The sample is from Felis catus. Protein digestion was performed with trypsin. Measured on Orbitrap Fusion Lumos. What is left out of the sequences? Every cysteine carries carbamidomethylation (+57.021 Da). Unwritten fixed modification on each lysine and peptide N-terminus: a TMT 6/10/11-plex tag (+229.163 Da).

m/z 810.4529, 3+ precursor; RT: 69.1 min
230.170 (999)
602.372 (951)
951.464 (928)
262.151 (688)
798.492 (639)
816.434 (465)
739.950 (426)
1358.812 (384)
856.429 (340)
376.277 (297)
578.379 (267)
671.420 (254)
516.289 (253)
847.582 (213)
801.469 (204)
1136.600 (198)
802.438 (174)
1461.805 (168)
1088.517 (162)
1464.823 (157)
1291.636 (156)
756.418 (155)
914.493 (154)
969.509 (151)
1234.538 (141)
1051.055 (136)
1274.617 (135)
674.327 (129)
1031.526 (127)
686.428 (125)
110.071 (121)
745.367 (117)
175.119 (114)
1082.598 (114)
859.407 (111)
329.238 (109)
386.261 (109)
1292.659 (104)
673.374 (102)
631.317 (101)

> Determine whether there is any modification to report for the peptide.
No, there is none to report.

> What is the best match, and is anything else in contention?
VETNYDHWKPVPEK - 99%

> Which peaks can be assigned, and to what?
376.28 is y1, 602.37 is y3, 798.49 is y5, 578.38 is y6^2+, 671.42 is y7^2+, 739.95 is y8^2+, 1051.06 is y13^2+, 329.24 is b1, 673.37 is b4, 951.46 is b6, 1088.52 is b7, 816.43 is b9^2+, 914.49 is b11^2+, 110.07 is imm H, 230.17 is intact tag

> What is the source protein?
N-acylethanolamine-hydrolyzing acid amidase (NAAA, A0ABI7X3X2), residues 297 to 310.

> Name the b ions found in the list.
b1, b4, b6, b7, b9 and b11.

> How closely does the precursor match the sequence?
The calculated m/z equals 810.4526; accordingly, the error equals +0.4 ppm.